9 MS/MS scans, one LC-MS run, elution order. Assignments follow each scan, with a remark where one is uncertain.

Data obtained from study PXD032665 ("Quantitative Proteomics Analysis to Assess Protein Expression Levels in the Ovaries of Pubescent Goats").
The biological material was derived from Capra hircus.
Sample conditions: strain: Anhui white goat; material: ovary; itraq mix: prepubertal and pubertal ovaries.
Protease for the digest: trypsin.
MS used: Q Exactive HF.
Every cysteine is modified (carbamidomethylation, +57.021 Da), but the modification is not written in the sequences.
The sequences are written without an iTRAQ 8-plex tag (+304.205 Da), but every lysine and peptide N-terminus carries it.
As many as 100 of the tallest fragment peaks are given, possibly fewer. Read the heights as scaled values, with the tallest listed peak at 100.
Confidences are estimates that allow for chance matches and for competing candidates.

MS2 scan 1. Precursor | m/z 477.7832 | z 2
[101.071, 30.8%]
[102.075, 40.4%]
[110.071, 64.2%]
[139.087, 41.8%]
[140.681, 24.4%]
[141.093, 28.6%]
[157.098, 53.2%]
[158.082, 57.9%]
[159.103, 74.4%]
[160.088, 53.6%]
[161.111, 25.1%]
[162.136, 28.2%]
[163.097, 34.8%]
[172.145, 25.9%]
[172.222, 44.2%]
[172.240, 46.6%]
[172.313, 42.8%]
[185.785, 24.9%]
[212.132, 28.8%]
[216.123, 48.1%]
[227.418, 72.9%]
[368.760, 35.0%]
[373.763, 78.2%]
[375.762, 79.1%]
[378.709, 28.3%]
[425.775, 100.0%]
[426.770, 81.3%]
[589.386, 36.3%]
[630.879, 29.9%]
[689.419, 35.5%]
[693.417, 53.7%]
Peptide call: no peptide assigned

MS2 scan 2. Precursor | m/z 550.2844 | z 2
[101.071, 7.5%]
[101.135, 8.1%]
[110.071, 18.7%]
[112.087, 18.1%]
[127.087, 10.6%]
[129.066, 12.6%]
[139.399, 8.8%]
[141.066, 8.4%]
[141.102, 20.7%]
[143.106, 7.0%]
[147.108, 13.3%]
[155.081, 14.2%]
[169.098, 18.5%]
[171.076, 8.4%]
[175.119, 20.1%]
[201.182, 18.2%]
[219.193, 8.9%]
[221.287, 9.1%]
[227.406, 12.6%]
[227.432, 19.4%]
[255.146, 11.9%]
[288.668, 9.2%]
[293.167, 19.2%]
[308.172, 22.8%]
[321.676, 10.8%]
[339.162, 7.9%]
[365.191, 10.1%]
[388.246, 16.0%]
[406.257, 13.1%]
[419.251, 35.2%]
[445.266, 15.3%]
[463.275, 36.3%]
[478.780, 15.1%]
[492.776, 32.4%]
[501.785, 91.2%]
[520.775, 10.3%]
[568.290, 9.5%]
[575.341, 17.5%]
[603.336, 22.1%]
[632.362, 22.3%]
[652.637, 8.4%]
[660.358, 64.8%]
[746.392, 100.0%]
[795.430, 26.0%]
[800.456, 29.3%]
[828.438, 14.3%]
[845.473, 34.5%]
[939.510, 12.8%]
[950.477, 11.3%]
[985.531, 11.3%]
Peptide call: no peptide assigned

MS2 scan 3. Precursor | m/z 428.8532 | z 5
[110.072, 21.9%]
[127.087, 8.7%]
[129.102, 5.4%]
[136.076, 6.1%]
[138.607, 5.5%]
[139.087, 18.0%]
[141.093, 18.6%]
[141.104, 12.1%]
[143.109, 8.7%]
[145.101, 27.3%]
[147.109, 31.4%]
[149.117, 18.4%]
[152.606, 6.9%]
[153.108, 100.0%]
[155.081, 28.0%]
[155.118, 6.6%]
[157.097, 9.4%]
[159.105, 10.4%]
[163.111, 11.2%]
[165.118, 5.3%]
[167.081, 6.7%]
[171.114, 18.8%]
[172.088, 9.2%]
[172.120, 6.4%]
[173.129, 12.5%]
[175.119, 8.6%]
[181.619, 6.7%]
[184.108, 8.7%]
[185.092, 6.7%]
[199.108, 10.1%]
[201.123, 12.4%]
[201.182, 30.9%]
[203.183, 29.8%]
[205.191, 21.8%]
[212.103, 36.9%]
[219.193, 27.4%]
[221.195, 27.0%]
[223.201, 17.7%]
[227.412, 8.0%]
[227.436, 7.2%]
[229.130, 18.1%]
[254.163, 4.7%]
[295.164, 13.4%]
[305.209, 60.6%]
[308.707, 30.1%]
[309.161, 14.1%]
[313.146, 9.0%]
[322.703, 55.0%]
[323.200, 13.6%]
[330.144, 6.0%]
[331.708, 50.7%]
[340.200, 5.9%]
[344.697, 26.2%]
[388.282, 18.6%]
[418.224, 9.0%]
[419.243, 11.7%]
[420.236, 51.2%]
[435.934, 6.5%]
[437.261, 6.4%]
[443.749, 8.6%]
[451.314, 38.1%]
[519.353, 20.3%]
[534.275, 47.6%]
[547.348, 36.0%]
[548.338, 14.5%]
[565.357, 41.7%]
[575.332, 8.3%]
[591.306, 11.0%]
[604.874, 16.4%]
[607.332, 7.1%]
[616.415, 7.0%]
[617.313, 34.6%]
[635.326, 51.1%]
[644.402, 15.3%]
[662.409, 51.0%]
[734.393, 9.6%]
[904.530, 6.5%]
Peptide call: NDTVTPGGKPNK [highly likely]
Molecular formula: C72[13C]21H158N25[15N]3O28; Theoretical neutral mass: 2139.2416 Da; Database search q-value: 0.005
Fragment annotation:
  305.21 intact tag
  635.33 b3
  662.41 y3
  331.71 y3++
  534.28 b2
  565.36 y2
  451.31 y1
  212.10 int(PGG)
  547.35 y2-H2O
  617.31 b3-H2O
  604.87 y6++
  644.40 y3-H2O
  734.39 b4
  313.15 int(TPGG)
  607.33 a3
  435.93 y7+++

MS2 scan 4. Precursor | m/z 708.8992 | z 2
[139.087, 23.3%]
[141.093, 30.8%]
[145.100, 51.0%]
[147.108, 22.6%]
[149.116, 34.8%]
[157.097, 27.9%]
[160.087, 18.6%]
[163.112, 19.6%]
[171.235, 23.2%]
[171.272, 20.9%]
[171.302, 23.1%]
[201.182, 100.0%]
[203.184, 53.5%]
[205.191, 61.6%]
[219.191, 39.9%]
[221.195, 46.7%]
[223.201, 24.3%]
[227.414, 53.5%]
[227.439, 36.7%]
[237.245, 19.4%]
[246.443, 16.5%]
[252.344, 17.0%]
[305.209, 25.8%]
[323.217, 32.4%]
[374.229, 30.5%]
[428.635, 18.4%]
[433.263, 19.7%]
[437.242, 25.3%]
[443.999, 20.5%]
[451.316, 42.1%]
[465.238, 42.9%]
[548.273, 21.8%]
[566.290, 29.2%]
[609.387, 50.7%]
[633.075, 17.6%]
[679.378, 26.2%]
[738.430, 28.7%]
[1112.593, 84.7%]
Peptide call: CTLEGTK [about even]
Fragment annotation:
  609.39 y3
  465.24 b1
  451.32 y1
  566.29 b2
  738.43 y4
  679.38 b3
  437.24 a1
  548.27 b2-H2O

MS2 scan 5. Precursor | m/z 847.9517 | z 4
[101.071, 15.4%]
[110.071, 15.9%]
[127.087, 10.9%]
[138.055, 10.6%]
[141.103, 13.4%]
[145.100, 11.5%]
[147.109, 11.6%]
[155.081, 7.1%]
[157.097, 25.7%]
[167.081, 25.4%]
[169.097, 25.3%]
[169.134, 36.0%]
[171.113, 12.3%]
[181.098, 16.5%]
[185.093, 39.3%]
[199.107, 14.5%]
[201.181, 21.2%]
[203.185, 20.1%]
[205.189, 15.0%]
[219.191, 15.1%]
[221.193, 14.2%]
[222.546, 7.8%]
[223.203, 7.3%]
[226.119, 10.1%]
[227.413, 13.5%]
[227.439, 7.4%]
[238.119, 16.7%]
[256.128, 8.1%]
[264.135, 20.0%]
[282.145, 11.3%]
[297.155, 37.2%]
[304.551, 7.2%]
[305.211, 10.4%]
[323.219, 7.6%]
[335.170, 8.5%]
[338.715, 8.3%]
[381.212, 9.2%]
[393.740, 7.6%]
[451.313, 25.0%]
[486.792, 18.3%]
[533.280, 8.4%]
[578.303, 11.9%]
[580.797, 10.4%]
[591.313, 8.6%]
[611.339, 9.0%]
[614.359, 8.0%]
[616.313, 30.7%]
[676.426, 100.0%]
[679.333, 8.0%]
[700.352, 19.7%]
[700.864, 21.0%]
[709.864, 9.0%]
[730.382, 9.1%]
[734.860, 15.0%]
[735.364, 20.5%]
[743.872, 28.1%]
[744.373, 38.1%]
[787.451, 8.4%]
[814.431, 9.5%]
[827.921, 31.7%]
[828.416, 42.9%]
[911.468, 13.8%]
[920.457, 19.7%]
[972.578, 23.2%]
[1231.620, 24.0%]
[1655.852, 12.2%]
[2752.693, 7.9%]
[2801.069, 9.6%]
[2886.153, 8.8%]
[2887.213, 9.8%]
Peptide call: ASDEREPAAPASPAPSPVPSPTPAQPQK [highly likely]
Molecular formula: C134[13C]14H238N40[15N]2O48; Theoretical neutral mass: 3387.7884 Da; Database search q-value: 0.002
Fragment annotation:
  676.43 y3
  828.42 b14++ isotope
  744.37 b12++ isotope
  297.16 int(PAQ)
  827.92 b14++
  616.31 b9++
  743.87 b12++
  451.31 y1
  1231.62 b9
  972.58 y6
  735.36 b12-NH3++
  264.14 int(PSP-H2O)
  700.35 b11++
  486.79 y6++
  238.12 int(PAS-H2O)
  101.07 imm Q
  734.86 b12-H2O++
  578.30 b3
  282.15 int(PSP)
  305.21 intact tag
  580.80 b8++
  381.21 int(PSPV)
  787.45 y4-NH3
  338.72 y3++
  256.13 int(PAS)

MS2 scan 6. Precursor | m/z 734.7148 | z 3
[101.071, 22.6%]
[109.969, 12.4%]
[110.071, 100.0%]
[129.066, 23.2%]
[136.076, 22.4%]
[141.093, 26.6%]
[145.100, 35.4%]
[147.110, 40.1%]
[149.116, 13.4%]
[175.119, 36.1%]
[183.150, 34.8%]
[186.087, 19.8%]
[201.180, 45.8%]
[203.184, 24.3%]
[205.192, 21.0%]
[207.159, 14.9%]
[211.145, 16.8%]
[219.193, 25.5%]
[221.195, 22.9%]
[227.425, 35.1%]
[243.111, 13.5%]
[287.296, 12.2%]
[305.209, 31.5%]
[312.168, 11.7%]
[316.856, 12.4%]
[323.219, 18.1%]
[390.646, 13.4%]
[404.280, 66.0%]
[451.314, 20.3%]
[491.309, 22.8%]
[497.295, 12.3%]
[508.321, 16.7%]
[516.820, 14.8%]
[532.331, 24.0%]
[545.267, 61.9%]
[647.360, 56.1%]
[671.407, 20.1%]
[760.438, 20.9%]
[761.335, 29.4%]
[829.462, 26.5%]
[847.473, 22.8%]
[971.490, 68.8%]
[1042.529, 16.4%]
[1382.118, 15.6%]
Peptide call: VQDLSAGGQAPLTDSGPER [highly likely]
Molecular formula: C85[13C]7H152N27[15N]O34; Theoretical neutral mass: 2201.1231 Da; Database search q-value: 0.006
Fragment annotation:
  971.49 y9
  404.28 b1
  545.27 y5
  647.36 b3
  175.12 y1
  305.21 intact tag
  761.34 y7
  829.46 b5-H2O
  532.33 b2
  847.47 b5
  101.07 imm Q
  760.44 b4
  186.09 int(AGG)
  1042.53 y10

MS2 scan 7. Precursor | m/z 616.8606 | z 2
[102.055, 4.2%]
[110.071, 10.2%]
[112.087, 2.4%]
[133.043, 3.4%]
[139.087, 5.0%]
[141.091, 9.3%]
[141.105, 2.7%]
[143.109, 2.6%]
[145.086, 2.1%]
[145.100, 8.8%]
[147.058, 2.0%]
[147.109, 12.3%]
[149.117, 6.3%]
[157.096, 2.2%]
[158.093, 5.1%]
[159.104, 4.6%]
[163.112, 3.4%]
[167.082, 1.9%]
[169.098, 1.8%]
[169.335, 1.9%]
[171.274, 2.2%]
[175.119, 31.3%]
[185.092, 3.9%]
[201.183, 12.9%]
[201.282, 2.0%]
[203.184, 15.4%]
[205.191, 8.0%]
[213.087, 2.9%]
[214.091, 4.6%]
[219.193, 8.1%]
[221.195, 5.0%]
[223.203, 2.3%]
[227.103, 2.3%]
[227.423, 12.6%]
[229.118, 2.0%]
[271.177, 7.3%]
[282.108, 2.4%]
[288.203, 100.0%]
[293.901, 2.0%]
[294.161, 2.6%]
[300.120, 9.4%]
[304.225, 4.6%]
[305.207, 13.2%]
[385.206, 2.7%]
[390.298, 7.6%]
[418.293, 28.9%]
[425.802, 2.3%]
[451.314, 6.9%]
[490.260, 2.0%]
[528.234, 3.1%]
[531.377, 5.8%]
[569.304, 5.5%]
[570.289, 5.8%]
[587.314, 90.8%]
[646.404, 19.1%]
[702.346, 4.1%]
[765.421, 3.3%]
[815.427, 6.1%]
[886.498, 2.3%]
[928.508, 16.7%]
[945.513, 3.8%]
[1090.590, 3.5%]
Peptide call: IIDPSDLR [highly likely]
Molecular formula: C47[13C]7H93N14[15N]O17; Theoretical neutral mass: 1231.7079 Da; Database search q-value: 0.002
Fragment annotation:
  288.20 y2
  587.31 y5
  175.12 y1
  418.29 b1
  646.40 b3
  300.12 int(DPS)
  390.30 a1
  271.18 y2-NH3
  815.43 y7
  570.29 y5-NH3
  531.38 b2
  569.30 y5-H2O
  158.09 y1-NH3
  702.35 y6
  185.09 int(PS)
  945.51 b6
  213.09 int(DP)
  294.16 y5++
  282.11 int(DPS-H2O)
  112.09 imm R-NH3
  157.10 int(PS-CO)
  490.26 y4
  229.12 int(ID)
  167.08 int(PS-H2O)

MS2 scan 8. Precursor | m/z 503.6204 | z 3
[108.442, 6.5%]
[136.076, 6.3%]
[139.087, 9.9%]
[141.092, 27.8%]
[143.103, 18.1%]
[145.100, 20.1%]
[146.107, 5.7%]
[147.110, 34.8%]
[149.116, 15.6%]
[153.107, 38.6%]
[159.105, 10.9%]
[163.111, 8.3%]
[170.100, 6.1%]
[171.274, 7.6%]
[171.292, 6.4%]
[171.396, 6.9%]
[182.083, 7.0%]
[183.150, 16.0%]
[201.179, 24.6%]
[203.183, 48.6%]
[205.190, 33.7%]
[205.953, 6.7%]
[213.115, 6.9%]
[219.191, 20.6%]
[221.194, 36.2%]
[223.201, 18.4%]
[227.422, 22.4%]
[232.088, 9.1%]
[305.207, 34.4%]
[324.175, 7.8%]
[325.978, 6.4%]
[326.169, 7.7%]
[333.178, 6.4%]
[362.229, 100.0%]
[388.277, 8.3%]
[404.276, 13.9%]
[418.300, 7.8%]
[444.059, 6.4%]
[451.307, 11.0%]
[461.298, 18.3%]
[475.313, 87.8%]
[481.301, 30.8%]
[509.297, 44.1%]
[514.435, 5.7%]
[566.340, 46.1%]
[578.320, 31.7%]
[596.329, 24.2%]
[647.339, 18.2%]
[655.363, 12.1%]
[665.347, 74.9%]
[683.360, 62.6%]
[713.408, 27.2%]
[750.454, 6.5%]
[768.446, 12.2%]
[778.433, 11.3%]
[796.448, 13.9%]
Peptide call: GFSSLFKD [highly likely]
Molecular formula: C56[13C]14H109N15[15N]2O19; Theoretical neutral mass: 1507.8496 Da; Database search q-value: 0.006
Fragment annotation:
  362.23 b1
  665.35 b4-H2O
  683.36 b4
  566.34 y2
  509.30 b2
  578.32 b3-H2O
  481.30 a2
  713.41 y3
  596.33 b3
  796.45 b5
  768.45 a5
  655.36 a4
  778.43 b5-H2O

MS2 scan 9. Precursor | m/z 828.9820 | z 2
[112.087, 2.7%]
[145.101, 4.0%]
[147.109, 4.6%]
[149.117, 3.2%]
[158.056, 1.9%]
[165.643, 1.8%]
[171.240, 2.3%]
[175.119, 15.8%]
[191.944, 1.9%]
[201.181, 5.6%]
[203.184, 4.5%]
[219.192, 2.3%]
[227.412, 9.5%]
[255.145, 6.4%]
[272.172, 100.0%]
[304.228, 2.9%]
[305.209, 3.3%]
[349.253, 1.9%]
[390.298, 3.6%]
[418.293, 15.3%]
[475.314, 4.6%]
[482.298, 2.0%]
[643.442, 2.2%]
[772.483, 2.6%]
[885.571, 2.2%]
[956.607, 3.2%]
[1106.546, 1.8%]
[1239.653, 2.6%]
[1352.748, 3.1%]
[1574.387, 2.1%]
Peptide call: LGPVTLALSGGDPR [highly likely]
Molecular formula: C66[13C]7H125N20[15N]O22; Theoretical neutral mass: 1655.9513 Da; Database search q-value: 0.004
Fragment annotation:
  272.17 y2
  175.12 y1
  418.29 b1
  255.15 y2-NH3
  475.31 b2
  390.30 a1
  305.21 intact tag
  956.61 b7
  112.09 imm R-NH3
  772.48 b5
  1239.65 y13
  885.57 b6
  482.30 int(PVTLA)